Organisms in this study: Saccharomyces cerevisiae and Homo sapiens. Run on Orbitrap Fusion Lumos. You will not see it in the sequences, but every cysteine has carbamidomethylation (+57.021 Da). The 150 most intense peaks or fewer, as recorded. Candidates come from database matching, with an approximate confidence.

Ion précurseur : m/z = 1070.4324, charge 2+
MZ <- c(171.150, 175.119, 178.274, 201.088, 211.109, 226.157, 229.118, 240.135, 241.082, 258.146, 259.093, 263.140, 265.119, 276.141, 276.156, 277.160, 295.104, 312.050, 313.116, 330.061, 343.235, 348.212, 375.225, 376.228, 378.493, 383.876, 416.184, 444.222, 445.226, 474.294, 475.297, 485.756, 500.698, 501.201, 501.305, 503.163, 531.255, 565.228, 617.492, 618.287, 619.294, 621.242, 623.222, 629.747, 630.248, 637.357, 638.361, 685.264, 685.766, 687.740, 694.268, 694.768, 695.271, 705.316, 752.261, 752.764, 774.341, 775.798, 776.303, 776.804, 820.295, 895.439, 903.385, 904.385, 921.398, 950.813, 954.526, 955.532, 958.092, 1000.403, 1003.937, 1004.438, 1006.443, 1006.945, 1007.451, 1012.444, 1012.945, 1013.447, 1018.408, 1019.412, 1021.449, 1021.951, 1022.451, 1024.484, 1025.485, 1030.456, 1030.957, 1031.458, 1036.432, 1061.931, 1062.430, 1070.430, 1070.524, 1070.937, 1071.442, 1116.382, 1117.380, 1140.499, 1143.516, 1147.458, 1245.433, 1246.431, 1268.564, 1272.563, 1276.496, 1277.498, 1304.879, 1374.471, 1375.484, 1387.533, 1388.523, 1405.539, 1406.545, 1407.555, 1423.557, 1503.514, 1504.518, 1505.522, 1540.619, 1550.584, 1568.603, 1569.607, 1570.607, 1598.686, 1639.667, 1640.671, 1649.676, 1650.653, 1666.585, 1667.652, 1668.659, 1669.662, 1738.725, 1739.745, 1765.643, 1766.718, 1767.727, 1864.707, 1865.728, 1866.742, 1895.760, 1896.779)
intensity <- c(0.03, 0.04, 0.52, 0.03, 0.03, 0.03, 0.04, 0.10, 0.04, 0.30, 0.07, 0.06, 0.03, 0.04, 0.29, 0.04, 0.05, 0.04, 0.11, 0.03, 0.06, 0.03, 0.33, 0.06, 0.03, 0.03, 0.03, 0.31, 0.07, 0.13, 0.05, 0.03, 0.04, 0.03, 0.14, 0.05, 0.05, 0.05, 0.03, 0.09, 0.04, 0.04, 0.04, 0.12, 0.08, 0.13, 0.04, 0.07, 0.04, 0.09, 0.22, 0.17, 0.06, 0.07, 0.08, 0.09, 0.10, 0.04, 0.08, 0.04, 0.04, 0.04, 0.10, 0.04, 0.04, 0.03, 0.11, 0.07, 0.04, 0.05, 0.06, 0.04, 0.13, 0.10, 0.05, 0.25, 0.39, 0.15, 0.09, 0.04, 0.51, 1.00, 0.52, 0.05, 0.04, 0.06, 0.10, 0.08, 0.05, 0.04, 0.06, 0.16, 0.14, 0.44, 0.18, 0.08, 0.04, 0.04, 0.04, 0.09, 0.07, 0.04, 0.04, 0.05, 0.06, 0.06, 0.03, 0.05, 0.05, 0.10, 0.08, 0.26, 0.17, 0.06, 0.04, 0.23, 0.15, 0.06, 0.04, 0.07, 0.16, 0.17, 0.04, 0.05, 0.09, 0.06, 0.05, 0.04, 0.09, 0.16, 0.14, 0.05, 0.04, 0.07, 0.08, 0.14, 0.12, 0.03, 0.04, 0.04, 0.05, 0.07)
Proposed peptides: {"RTADSSSS[Phospho]EDEEEYVVEK": 0.90, "RTADSSS[Phospho]SEDEEEYVVEK": 0.05}
Too few site-determining ions to place the modification firmly.
Mods: phosphorylation on S8
Theoretical neutral mass: 2138.8529 Da
Mass error: -1.2 ppm
Share of listed intensity explained: 58%
Observed mass: 2138.850 Da
Labelled peaks (top candidate): 211.109: internal VE-18 | 229.118: internal VE | 241.082: internal EE-18 | 258.146: y2-18 | 259.093: internal EE | 263.140: internal YV | 276.156: y2 | 277.160: y2+i | 375.225: y3 | 376.228: y3+i | 444.222: b4 | 445.226: b4+i | 474.294: y4 | 475.297: y4+i | 503.163: internal EDEE | 531.255: b5 | 618.287: b6 | 619.294: b6+i | 623.222: b11^2 | 637.357: y5 | 638.361: y5+i | 687.740: b12^2 | 705.316: b7 | 752.261: b13^2 | 752.764: b13^2+i | 774.341: b8-98 | 895.439: y7 | 903.385: b9-98 | 904.385: b9-98+i | 1018.408: b10-98 | 1019.412: b10-98+i | 1021.449: p-98^2 | 1021.951: p-98^2+i | 1022.451: p-98^2+2i | 1024.484: y8 | 1025.485: y8+i | 1061.931: p-17^2 | 1062.430: p-17^2+i | 1070.430: p^2 | 1116.382: b10 | 1117.380: b10+i | 1147.458: b11-98 | 1245.433: b11 | 1246.431: b11+i | 1268.564: y10 | 1276.496: b12-98 | 1277.498: b12-98+i | 1374.471: b12 | 1375.484: b12+i | 1405.539: b13-98 | 1406.545: b13-98+i | 1407.555: b13-98+2i | 1503.514: b13 | 1504.518: b13+i | 1505.522: b13+2i | 1568.603: b14-98 | 1569.607: b14-98+i | 1570.607: b14-98+2i | 1598.686: y14-98 | 1666.585: b14 | 1667.652: b15-98 | 1668.659: b15-98+i | 1669.662: b15-98+2i | 1765.643: b15 | 1766.718: b16-98 | 1767.727: b16-98+i | 1864.707: b16 | 1865.728: b16+i | 1866.742: b16+2i | 1895.760: b17-98 | 1896.779: b17-98+i